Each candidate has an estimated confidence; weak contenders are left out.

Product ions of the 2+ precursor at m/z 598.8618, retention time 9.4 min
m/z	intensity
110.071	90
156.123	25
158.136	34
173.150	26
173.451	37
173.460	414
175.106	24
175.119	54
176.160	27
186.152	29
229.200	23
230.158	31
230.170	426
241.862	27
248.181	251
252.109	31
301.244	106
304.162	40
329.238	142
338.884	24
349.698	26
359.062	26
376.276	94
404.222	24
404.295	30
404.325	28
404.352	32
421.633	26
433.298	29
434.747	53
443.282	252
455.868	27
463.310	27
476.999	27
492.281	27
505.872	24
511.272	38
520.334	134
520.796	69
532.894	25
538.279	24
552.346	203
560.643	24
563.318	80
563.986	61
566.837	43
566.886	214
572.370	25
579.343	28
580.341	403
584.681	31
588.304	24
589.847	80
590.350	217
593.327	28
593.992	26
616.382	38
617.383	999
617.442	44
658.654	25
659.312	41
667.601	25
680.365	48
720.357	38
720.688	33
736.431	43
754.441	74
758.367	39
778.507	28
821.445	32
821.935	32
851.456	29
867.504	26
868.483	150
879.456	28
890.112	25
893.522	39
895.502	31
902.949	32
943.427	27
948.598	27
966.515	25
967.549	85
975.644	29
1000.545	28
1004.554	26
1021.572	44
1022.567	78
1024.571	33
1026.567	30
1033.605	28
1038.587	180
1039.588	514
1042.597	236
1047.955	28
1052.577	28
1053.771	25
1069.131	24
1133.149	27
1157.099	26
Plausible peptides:
#1 [TMT6plex]-VNHPGSK[TMT6plex] | 0.99
Modifications: a TMT 6/10/11-plex tag on the N-terminus and a TMT 6/10/11-plex tag on K7
Precursor mass error: +1.0 ppm
Cleavages seen: 6 of 6
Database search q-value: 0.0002
Source protein: Nucleobindin-2 (NUCB2, P80303)
Residues: 220-226
Species: Homo sapiens
Neutral mass: 1195.709 Da
Stretches of unproven order: none
What each peak is:
ion	m/z
imm H	110.071
cleaved tag	230.170
internal NH	252.109
a1	301.244
b1	329.238
y1	376.276
y6²⁺	434.747
b2	443.282
y2	463.310
y3	520.334
a3	552.346
b3-NH3	563.318
b3	580.341
precursor-NH3²⁺	590.350
y4	617.383
y5-H2O	736.431
y5	754.441
b6	821.445
y6-NH3	851.456
y6	868.483

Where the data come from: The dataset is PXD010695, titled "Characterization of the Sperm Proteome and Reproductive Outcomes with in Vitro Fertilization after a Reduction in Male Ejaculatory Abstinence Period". The specimen is from Homo sapiens. Recorded for this sample: material: sperm from semen; clinical group: normal. Digested with trypsin. These are HCD spectra acquired on Orbitrap Fusion.